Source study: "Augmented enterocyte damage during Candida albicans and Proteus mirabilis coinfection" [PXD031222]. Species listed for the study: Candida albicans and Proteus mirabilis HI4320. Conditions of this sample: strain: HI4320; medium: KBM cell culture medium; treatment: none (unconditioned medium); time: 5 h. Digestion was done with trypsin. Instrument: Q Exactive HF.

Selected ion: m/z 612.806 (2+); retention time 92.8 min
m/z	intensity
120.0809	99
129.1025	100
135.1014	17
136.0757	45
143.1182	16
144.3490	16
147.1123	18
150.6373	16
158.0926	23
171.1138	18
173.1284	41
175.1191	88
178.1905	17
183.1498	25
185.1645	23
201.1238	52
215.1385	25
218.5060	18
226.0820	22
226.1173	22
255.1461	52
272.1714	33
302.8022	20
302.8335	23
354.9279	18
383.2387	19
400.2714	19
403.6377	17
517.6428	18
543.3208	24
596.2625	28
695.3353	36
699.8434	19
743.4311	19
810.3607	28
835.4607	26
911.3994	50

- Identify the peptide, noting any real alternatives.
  {"LSITDVC[+57.0215]NFR": "near certain"}

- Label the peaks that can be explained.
  Imm-F = 120.0809; y_1-NH3 = 158.0926; a_2 = 173.1284; y_1 = 175.1191; b_2 = 201.1238; y_4 = 596.2625; y_5 = 695.3353; y_6 = 810.3607; y_7 = 911.3994